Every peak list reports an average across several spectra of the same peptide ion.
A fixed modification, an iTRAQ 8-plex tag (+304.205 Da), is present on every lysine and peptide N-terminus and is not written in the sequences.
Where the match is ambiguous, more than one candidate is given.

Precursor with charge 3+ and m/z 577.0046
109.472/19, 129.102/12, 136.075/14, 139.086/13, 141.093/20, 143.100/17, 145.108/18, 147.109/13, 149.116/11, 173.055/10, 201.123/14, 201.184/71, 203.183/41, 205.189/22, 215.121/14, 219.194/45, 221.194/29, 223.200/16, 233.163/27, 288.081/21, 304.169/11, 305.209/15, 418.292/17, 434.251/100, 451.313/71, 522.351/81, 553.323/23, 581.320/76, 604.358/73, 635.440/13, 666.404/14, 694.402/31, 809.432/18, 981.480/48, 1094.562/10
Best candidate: EFLN[Deamidated]GDLIAK (confidence 0.99)
Chemical formula: C65[13C]14H129N17[15N]2O23; Theoretical neutral mass: 1727.9919 Da; Matched intensity: 51%; From protein: Photosystem I reaction center subunit III, chloroplastic (PSAF, Q9SHE8)
Fragment ions:
109.472/19 [?], 129.102/12 [?], 136.075/14 [?], 139.086/13 [?], 141.093/20 [?], 143.100/17 [?], 145.108/18 [?], 147.109/13 [?], 149.116/11 [?], 173.055/10 [internal N[Deamidated]G], 201.123/14 [?], 201.184/71 [?], 203.183/41 [?], 205.189/22 [?], 215.121/14 [?], 219.194/45 [?], 221.194/29 [?], 223.200/16 [?], 233.163/27 [?], 288.081/21 [internal N[Deamidated]GD], 304.169/11 [?], 305.209/15 [cleaved tag], 418.292/17 [?], 434.251/100 [b1], 451.313/71 [y1], 522.351/81 [y2], 553.323/23 [a2], 581.320/76 [b2], 604.358/73 [?], 635.440/13 [y3], 666.404/14 [a3], 694.402/31 [b3], 809.432/18 [b4], 981.480/48 [b6], 1094.562/10 [b7]

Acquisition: The origin of the sample is Arabidopsis thaliana. The technique used to fragment the peptides was HCD.